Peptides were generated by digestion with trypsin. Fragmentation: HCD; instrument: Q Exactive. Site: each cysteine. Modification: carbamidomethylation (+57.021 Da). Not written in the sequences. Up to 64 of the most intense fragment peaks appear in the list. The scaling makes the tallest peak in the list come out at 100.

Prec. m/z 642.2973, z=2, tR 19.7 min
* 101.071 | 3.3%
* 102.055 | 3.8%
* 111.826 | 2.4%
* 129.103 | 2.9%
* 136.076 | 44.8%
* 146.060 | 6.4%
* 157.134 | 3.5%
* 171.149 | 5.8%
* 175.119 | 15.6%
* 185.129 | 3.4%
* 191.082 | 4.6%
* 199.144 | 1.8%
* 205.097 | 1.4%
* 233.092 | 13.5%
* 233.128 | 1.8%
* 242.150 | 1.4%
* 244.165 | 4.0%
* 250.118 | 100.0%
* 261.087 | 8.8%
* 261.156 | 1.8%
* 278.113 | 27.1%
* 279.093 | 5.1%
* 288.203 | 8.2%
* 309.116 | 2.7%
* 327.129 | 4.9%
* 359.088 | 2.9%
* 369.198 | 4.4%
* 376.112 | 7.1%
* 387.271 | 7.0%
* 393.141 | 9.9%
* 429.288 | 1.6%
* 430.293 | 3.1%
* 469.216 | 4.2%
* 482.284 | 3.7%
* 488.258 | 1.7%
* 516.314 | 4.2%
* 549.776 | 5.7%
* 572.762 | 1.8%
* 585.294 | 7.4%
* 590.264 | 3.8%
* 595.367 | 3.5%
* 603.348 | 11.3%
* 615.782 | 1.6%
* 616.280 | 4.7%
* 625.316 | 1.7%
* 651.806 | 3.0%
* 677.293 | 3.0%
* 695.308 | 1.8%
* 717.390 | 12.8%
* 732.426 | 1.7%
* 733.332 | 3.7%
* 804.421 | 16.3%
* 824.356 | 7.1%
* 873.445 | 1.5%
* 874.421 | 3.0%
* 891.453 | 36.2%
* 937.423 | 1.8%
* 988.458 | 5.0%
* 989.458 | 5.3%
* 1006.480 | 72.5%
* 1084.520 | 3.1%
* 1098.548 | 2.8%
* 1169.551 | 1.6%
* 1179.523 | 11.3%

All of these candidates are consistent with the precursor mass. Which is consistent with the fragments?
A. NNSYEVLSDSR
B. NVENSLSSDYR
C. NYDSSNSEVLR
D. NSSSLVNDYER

Option C.

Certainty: 0.99
Explained peaks:
| m/z | ion |
|---|---|
| 250.118 | a2 |
| 1006.480 | y9 |
| 136.076 | immonium Y |
| 891.453 | y8 |
| 278.113 | b2 |
| 804.421 | y7 |
| 175.119 | y1 |
| 717.390 | y6 |
| 603.348 | y5 |
| 393.141 | b3 |
| 261.087 | b2-NH3 |
| 288.203 | y2 |
| 376.112 | b3-NH3 |
| 387.271 | y3 |
| 989.458 | y9-NH3 |
| 516.314 | y4 |
| 102.055 | immonium E |
| 874.421 | y8-NH3 |
| 1169.551 | y10 |
| 873.445 | y8-H2O |